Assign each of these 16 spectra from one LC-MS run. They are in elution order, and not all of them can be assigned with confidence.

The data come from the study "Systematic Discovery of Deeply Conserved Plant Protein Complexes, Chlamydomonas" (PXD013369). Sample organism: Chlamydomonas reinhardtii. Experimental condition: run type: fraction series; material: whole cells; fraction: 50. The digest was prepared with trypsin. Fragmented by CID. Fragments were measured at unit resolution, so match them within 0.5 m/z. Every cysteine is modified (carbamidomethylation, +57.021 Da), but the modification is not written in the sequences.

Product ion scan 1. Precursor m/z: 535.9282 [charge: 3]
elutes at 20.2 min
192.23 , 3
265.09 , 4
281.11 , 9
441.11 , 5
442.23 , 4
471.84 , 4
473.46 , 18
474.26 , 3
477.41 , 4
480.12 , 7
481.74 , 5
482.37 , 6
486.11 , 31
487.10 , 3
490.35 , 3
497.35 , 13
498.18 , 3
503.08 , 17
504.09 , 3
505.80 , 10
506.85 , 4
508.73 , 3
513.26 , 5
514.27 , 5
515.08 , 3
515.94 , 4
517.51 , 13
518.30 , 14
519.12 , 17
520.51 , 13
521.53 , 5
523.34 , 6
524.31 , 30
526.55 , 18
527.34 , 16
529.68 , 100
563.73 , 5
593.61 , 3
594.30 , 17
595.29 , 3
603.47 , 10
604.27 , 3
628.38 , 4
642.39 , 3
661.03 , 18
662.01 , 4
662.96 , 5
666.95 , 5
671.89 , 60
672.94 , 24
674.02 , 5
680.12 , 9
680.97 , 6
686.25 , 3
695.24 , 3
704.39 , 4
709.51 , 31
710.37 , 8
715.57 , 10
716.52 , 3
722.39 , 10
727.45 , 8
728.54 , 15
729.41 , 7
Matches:
1. WPDKDRPDYNAAR selected as M+2, probability 95%
Modifications: none | Intensity explained: 30% | Bonds covered: 6 of 12 | Precursor neutral mass: 1604.763 Da (M+2 peak) | Residues whose order the peaks leave open: W1-P2, K4-D5, R6-D8, Y9-A11
Fragment ions:
b8^2 505.80
parent-H2O^3 529.68
y5 594.30
y5+i 595.29
y10^2 603.47
b5 642.39
y11^2 661.03
b11^2 680.12
y12^2 or y6 709.51
b12^2 715.57

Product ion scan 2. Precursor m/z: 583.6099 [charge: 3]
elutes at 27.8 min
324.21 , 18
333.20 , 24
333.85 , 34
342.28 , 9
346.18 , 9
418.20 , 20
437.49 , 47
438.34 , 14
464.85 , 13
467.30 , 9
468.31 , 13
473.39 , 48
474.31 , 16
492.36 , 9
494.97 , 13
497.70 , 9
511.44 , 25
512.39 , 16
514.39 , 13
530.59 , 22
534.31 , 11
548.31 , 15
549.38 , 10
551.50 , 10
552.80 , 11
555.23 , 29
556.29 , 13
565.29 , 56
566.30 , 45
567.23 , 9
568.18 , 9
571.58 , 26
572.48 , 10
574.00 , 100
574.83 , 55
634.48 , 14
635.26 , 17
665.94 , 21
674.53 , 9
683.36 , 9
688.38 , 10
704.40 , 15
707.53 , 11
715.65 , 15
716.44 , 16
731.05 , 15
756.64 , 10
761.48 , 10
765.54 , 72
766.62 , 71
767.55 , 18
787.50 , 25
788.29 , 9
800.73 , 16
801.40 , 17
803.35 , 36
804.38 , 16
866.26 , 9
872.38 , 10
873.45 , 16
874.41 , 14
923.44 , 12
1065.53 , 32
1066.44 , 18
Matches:
1. FAVVRDDFDQHQDR selected as M+1, probability 99%
Modifications: none | Intensity explained: 26% | Bonds covered: 7 of 13 | Precursor neutral mass: 1747.808 Da (M+1 peak) | Residues whose order the peaks leave open: F1-A2, V3-D6, F8-D9, Q12-D13
Fragment ions:
y3 418.20
y7^2 473.39
y4 555.23
y4+i 556.29
b11^2 665.94
y5 683.36
b6 688.38
y12^2 765.54
b13^2 787.50
b7 803.35
b7+i 804.38
b9 1065.53
b9+i 1066.44

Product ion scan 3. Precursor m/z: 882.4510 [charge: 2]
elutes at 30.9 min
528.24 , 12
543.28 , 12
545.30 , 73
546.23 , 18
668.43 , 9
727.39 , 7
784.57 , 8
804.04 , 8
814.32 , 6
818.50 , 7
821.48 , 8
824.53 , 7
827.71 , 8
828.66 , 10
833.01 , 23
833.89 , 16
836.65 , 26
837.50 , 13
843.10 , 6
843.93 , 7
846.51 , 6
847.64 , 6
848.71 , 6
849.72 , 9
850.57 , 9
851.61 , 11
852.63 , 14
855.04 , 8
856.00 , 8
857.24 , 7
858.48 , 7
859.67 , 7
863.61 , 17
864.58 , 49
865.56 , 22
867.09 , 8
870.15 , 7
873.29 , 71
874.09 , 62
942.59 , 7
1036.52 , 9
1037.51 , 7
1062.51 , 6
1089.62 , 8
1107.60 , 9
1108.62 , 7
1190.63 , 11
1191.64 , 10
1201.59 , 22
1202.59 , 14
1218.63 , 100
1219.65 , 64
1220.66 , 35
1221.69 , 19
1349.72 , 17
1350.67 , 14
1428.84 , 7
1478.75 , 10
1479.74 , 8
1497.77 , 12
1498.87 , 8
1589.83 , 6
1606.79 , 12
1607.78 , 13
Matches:
1. RKEELASQFEPLCR selected as M+1, probability 99%
Modifications: only the fixed ones | Intensity explained: 57% | Bonds covered: 11 of 13 | Precursor neutral mass: 1762.887 Da (M+1 peak) | Residues whose order the peaks leave open: P11-L12, C13-R14
Fragment ions:
y4-NH3 528.24
b4 543.28
y4 545.30
y4+i 546.23
b6 727.39
y13^2 804.04
b7 814.32
y6 821.48
parent-H2O^2 873.29
b8 942.59
y8 1036.52
y8+i 1037.51
b9 1089.62
y9 1107.60
y9+i 1108.62
a10 1190.63
b10-NH3 1201.59
b10 1218.63
b10+i 1219.65
y10 1220.66
y10+i 1221.69
y11 1349.72
y11+i 1350.67
b12 1428.84
y12 1478.75
y12+i 1479.74
y13-NH3 1589.83
y13 1606.79
y13+i 1607.78

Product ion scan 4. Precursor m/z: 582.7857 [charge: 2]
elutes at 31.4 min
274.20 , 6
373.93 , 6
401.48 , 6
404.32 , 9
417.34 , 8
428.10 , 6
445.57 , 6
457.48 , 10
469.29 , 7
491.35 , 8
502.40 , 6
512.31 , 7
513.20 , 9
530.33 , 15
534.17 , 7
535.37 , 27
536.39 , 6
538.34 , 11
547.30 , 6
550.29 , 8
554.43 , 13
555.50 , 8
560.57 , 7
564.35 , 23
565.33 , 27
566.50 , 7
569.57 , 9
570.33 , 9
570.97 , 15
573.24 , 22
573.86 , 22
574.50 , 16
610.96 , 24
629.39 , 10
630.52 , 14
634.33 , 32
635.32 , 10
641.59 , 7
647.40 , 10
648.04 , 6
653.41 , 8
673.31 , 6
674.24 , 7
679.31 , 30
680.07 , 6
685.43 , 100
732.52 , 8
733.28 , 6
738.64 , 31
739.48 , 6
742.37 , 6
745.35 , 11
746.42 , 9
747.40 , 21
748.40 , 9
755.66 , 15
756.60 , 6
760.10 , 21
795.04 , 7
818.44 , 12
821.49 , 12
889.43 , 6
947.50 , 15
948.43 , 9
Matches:
1. TDEALVMAADK selected as M+1, probability 99%
Modifications: none | Intensity explained: 25% | Bonds covered: 6 of 10 | Precursor neutral mass: 1163.557 Da (M+1 peak) | Residues whose order the peaks leave open: T1-D2, A8-K11
Fragment ions:
y4 404.32
b5-H2O 512.31
b5 530.33
y5 535.37
y5+i 536.39
parent-H2O^2 573.24
b6 629.39
y6 634.33
y6+i 635.32
b7-H2O 742.37
y7 747.40
y7+i 748.40
y8 818.44
y9 947.50
y9+i 948.43

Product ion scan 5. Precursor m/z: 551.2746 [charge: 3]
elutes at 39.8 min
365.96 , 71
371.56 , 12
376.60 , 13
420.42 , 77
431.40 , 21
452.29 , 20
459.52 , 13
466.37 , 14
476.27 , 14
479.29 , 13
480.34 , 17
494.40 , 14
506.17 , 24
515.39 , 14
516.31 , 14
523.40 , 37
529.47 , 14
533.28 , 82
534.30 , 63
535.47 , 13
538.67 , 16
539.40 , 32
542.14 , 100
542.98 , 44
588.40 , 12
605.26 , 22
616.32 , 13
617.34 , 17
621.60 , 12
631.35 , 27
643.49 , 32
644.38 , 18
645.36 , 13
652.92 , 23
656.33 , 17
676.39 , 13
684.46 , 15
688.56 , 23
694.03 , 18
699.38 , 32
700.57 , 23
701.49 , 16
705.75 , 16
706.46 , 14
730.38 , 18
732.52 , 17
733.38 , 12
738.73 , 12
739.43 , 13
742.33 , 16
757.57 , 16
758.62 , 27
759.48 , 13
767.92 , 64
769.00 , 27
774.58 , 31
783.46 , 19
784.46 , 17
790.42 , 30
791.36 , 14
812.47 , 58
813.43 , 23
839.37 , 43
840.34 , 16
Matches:
1. HIDLHNMGWEAVTK selected as M+1, probability 99%
Modifications: none | Intensity explained: 17% | Bonds covered: 8 of 13 | Precursor neutral mass: 1650.802 Da (M+1 peak) | Residues whose order the peaks leave open: I2-D3, G8-E10, V12-K14
Fragment ions:
b6^2 or b3 365.96
b7^2 431.40
b4 479.29
b5 616.32
b10^2 617.34
y11^2 643.49
b11^2 652.92
b6 730.38
y13^2 757.57
y7 790.42
y7+i 791.36

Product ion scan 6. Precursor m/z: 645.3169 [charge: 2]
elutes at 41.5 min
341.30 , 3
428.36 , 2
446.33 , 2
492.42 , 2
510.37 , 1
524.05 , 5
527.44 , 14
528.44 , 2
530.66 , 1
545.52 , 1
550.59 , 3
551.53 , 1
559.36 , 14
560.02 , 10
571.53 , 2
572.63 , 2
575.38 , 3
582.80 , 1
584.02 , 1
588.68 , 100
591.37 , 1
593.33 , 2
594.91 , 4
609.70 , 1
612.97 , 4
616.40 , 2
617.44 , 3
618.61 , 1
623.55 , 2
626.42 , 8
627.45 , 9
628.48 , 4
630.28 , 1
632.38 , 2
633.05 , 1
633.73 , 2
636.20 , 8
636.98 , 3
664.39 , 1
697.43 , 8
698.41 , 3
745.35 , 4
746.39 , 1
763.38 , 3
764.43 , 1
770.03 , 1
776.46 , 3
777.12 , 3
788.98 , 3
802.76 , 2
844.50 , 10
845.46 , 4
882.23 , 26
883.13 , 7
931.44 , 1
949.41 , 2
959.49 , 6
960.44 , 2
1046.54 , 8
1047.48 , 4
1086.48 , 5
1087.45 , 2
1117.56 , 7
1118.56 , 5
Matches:
1. TAASDFAVWHGK, probability 99%
Modifications: none | Intensity explained: 35% | Bonds covered: 10 of 11 | Precursor neutral mass: 1288.619 Da | Peptide ends: one end was not made by the enzyme | Residues whose order the peaks leave open: G11-K12
Fragment ions:
y3 341.30
b5 446.33
y4 527.44
y4+i 528.44
y10^2 559.36
b6-H2O 575.38
y11^2 594.91
y5 626.42
y6 697.43
y6+i 698.41
b8-H2O 745.35
b8-H2O+i 746.39
b8 763.38
b8+i 764.43
y7 844.50
y7+i 845.46
y8 959.49
y8+i 960.44
y9 1046.54
y9+i 1047.48
b10 1086.48
b10+i 1087.45
y10 1117.56
y10+i 1118.56

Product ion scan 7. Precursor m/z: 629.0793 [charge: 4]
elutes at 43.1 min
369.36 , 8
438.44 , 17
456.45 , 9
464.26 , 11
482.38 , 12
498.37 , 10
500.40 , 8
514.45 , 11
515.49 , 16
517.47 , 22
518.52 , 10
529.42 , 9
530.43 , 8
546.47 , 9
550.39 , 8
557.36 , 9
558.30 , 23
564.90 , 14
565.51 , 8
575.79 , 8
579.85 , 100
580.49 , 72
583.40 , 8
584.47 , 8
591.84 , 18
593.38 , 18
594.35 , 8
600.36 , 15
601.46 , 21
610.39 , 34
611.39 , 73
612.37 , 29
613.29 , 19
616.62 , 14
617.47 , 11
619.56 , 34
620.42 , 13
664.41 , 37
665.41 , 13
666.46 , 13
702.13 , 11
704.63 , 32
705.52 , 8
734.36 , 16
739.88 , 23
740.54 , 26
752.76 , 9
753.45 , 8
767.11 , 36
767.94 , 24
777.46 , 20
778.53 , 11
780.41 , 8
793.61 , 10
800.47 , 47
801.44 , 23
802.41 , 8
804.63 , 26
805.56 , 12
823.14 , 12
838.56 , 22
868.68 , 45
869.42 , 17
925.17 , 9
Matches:
1. NVVGNRHPMLM[Oxidation]AAAEQIFGAGGKK selected as M+1, probability 45%
2. NVVGNRHPM[Oxidation]LMAAAEQIFGAGGKK selected as M+1, probability 30%
The site of the modification is ambiguous.
Precursor neutral mass: 2512.288 Da (M+1 peak)
Fragment ions under the best match:
y6-NH3 500.40
y6 517.47
y6+i 518.52
y7 664.41
y7+i 665.41
b13^2 704.63
b14^2 739.88
y22^3 767.11
y8 or b7 777.46
y23^3 800.47
b15^2 804.63
y17^2 or b16^2 868.68
b17^2 925.17

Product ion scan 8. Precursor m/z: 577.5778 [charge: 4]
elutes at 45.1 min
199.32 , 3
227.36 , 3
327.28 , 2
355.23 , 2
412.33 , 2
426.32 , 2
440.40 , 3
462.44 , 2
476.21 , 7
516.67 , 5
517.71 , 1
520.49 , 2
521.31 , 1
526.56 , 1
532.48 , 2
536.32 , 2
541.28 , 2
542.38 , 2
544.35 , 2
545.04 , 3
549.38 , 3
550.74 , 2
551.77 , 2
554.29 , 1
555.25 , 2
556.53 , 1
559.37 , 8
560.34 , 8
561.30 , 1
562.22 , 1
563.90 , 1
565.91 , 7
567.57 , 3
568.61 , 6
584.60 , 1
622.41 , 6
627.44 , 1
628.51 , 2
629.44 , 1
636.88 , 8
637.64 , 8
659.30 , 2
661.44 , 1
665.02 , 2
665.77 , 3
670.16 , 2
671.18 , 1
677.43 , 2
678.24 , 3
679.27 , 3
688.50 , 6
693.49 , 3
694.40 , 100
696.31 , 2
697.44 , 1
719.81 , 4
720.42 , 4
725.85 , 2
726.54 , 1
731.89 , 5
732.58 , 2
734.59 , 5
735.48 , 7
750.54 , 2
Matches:
1. LLSELTSAHPGHLPLLTEHLK selected as M+1, probability 99%
Modifications: none | Intensity explained: 35% | Bonds covered: 1 of 20 | Precursor neutral mass: 2306.282 Da (M+1 peak) | Residues whose order the peaks leave open: S3-K21
Fragment ions:
y19^3 694.40

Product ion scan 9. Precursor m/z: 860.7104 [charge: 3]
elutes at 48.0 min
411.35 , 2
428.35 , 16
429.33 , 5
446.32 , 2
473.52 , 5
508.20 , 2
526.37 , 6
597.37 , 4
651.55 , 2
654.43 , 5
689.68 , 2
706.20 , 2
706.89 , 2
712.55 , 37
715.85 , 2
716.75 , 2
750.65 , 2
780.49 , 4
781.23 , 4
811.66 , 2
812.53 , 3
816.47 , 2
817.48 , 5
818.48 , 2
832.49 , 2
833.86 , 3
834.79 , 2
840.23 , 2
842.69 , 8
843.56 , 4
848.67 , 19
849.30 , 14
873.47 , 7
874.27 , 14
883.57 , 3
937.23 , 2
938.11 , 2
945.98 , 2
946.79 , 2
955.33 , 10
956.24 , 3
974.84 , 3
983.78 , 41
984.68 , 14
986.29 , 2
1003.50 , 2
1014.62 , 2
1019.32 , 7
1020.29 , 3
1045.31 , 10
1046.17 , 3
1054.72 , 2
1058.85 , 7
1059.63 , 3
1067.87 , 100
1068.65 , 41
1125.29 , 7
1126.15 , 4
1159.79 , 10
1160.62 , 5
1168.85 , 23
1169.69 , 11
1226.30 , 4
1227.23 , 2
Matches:
1. QDSDPAGYWEETWMGHTDTKPK selected as M+1, probability 99%
Modifications: none | Intensity explained: 46% | Bonds covered: 9 of 21 | Precursor neutral mass: 2579.109 Da (M+1 peak) | Residues whose order the peaks leave open: D2-S3, P5-A6, T12-M14, G15-K22
Fragment ions:
b4 446.32
y11^2 651.55
y13^2 780.49
b14^2 848.67
y14^2 873.47
y8 883.57
y15^2 955.33
y16^2 983.78
b18-H2O^2 or b18-NH3^2 1045.31
y18^2 1067.87
y19^2 1125.29
y20-H2O^2 or b20-H2O^2 1159.79
y20^2 or b20^2 1168.85
y21^2 1226.30

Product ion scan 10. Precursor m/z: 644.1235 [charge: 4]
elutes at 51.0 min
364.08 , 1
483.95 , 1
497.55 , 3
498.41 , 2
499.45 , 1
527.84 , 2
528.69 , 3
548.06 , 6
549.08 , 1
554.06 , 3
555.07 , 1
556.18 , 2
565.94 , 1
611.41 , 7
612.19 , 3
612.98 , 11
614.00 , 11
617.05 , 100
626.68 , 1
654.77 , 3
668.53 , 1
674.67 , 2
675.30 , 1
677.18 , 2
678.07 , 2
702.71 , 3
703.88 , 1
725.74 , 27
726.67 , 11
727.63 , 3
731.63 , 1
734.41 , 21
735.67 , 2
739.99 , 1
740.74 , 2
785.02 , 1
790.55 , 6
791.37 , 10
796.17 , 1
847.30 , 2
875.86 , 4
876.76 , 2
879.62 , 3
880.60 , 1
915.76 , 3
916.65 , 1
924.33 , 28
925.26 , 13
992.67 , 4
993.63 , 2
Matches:
1. KIQELLPGILNQMGPDSLVHLKK selected as M+2, probability 80%
2. KIQELLPGILN[Deamidated]QMGPDSLVHLKK selected as M+1, probability 5%
Either deamidation, or the instrument picked a heavier isotope.
Precursor neutral mass: 2572.465 Da (M+2 peak)
Fragment ions under the best match:
y11^2 612.98
y12^2 677.18
b6 or y13-NH3^2 725.74
y14^2 790.55
y16^2 875.86
b8 879.62
b8+i 880.60
y17^2 924.33
b9 992.67
b9+i 993.63

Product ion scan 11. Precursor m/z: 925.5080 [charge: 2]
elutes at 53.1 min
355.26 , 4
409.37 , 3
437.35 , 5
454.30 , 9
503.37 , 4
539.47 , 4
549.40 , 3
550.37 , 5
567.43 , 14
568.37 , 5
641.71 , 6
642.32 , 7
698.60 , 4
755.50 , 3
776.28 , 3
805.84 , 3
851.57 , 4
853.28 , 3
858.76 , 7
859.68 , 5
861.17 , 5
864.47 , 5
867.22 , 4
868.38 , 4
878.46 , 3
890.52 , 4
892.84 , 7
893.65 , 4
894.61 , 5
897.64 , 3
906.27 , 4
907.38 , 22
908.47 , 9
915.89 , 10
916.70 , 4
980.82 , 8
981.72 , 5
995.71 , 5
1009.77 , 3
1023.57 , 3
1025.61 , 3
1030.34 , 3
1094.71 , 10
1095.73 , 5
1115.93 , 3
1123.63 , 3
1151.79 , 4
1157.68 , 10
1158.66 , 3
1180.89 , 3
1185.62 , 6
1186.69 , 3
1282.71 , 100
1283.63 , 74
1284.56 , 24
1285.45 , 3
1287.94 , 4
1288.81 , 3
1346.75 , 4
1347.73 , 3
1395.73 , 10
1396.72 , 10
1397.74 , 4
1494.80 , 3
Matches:
1. QLLVLPPPTGSGWPVCK selected as M+1, probability 99%
Modifications: only the fixed ones | Intensity explained: 55% | Bonds covered: 7 of 16 | Precursor neutral mass: 1849.001 Da (M+1 peak) | Residues whose order the peaks leave open: P7-T9, G10-W13, P14-K17
Fragment ions:
b3 355.26
b4-NH3 437.35
b4 454.30
y4 503.37
a5 539.47
b5-H2O 549.40
b5-NH3 550.37
b5 567.43
b5+i 568.37
y16^2 861.17
y8 890.52
parent-H2O^2 915.89
y11 1185.62
y11+i 1186.69
y12 1282.71
y12+i 1283.63
b13 1346.75
b13+i 1347.73
y13 1395.73
y13+i 1396.72
y14 1494.80

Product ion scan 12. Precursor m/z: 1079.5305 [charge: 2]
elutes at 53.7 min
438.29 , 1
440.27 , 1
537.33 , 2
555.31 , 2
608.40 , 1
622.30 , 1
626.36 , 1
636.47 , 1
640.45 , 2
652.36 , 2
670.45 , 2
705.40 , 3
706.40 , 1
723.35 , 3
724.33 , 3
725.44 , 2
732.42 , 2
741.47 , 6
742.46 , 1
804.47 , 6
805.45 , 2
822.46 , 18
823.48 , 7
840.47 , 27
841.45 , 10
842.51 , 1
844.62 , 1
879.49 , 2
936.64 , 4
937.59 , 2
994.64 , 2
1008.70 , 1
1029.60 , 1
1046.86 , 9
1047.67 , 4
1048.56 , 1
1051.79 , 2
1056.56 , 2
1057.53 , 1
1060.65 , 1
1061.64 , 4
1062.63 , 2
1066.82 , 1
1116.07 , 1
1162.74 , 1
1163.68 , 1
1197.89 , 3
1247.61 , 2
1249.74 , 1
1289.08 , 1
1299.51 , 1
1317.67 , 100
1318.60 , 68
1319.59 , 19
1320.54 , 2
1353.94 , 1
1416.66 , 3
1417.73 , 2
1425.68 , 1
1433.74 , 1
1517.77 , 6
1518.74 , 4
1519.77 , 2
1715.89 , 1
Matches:
1. AVDPASVTVPPEDFPSMLER selected as M+1, probability 90%
Modifications: none | Intensity explained: 72% | Bonds covered: 7 of 19 | Precursor neutral mass: 2157.046 Da (M+1 peak) | Residues whose order the peaks leave open: A1-D3, P4-V7, P10-E12, P15-R20
Fragment ions:
b7 640.45
b8-H2O 723.35
b8-NH3 724.33
y6 732.42
b8 741.47
b8+i 742.46
b9-H2O 822.46
b9 840.47
b9+i 841.45
y7 879.49
y17^2 936.64
y8 994.64
b12 1163.68
y11 1317.67
y11+i 1318.60
y12 1416.66
y12+i 1417.73
y13 1517.77
y13+i 1518.74

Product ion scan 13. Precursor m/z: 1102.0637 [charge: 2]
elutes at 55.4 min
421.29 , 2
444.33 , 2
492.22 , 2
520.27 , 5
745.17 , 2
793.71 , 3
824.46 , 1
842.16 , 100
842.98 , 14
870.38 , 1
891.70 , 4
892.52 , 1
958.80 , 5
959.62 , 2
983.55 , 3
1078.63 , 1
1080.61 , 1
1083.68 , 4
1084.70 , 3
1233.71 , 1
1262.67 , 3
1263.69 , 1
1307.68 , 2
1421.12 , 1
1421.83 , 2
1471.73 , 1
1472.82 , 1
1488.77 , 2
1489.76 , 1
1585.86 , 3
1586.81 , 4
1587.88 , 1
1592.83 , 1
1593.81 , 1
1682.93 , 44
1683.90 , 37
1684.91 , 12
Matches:
1. FAAMVPPPEPVELTSADVFGK selected as M+1, probability 90%
Modifications: none | Intensity explained: 77% | Bonds covered: 5 of 20 | Precursor neutral mass: 2202.113 Da (M+1 peak) | Residues whose order the peaks leave open: F1-M4, P7-E9, P10-L13, T14-K21
Fragment ions:
a5 492.22
b5 520.27
y15^2 793.71
y8 824.46
y16^2 842.16
y17^2 891.70
y19-H2O^2 983.55
y12 1262.67
y12+i 1263.69
y15 1585.86
y15+i 1586.81
y16 1682.93
y16+i 1683.90

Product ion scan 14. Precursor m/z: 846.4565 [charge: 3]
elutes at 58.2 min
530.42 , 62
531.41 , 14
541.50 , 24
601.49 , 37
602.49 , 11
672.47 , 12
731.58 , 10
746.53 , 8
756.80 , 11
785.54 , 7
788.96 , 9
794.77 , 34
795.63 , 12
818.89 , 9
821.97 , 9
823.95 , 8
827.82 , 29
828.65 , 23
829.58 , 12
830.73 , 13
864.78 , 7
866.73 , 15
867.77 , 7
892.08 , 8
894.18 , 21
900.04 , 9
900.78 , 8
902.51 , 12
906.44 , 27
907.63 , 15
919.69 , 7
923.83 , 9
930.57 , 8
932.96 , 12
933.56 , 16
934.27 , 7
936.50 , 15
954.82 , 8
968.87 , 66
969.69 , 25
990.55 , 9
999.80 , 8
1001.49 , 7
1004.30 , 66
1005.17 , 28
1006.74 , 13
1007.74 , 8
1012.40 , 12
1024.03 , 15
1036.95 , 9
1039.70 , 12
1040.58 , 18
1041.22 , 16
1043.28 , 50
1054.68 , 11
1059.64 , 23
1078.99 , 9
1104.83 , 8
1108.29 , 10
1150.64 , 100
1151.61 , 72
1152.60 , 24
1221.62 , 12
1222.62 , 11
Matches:
1. VPLVVTVAQVGSQCVVDLAAPEER selected as M+1, probability 90%
Modifications: only the fixed ones | Intensity explained: 39% | Bonds covered: 7 of 23 | Precursor neutral mass: 2536.348 Da (M+1 peak) | Residues whose order the peaks leave open: V1-V10, G11-S12, Q13-V15, V16-D17, P21-R24
Fragment ions:
y4 530.42
y4+i 531.41
y5 601.49
y5+i 602.49
y6 672.47
y7 785.54
b19^2 968.87
y9 999.80
b20^2 1004.30
b10 1006.74
b10+i 1007.74
b12 1150.64
b12+i 1151.61

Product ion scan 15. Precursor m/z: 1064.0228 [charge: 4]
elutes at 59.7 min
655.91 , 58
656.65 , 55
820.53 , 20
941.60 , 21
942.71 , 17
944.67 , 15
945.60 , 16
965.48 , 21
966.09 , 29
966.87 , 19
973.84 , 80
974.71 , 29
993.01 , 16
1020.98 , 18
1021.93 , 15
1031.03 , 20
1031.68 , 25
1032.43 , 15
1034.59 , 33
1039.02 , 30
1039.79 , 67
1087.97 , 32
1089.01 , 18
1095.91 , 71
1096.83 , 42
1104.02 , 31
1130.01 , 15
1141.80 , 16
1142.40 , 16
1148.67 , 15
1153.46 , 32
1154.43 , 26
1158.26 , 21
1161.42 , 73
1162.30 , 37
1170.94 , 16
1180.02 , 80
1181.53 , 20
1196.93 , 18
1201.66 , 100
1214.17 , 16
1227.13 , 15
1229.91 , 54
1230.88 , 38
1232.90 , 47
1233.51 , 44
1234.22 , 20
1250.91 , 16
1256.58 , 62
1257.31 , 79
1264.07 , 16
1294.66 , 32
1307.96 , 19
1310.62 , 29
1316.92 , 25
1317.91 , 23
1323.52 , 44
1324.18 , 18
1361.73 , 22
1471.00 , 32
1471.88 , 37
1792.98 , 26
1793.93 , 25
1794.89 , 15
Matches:
1. GLLSIAGTDDRYVFQGVHMLMGFASSADGVGRPWAPGEER selected as M+3, probability 90%
Modifications: none | Intensity explained: 40% | Bonds covered: 14 of 39 | Precursor neutral mass: 4252.062 Da (M+3 peak) | Residues whose order the peaks leave open: G1-I5, G7-T8, D10-V13, F14-Q15, G16-V17, F23-D28, G29-R32, P33-R40
Fragment ions:
y12^2 655.91
y8 941.60
b18^2 965.48
b19^2 1031.03
y20^2 1039.02
b20^2 1087.97
y21^2 1095.91
b32^3 1104.02
y31^3 1141.80
b21^2 1153.46
y22^2 1161.42
y32^3 1180.02
b22^2 1181.53
y23^2 1229.91
y34^3 1232.90
y35^3 1256.58
y25^2 1307.96
y12 1310.62
b13 1361.73
b28^2 1471.00
b17 1792.98
b17+i 1793.93

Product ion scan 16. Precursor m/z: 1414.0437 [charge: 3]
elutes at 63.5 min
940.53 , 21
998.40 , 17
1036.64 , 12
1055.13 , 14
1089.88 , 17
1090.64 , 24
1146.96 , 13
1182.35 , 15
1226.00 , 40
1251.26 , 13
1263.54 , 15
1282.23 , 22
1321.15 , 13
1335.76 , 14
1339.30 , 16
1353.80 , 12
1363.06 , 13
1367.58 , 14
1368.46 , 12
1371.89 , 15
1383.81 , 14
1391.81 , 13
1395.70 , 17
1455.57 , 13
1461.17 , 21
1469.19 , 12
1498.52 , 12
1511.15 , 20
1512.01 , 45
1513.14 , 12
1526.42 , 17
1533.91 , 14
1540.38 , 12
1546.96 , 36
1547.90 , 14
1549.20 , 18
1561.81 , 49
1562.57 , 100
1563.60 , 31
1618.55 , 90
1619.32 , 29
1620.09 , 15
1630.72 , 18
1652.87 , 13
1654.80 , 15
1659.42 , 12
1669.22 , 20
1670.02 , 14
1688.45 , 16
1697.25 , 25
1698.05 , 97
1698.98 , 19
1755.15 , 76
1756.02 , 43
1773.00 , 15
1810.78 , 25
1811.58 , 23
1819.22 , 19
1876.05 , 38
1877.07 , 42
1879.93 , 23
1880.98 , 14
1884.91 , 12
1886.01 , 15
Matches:
1. LFDLNQDGTLTTDELLSAIALDGAVSDDAIDKDVVSVFDK selected as M+1, probability 98%
Modifications: none | Intensity explained: 36% | Bonds covered: 17 of 39 | Precursor neutral mass: 4239.109 Da (M+1 peak) | Residues whose order the peaks leave open: L1-L4, D13-L15, I19-D22, G23-V25, S26-D28, A29-D31, K32-K40
Fragment ions:
y18^2 940.53
y9 1036.64
y22^2 1146.96
y23^2 1182.35
y24^2 1226.00
y36^3 1251.26
y25^2 1282.23
y12 1335.76
y28^2 1461.17
y29^2 1511.15
y30^2 1561.81
y31^2 1618.55
y15 1652.87
y32^2 1669.22
y33^2 1697.25
y34^2 1755.15
y35^2 1819.22
y36^2 1876.05
y18 1879.93
y18+i 1880.98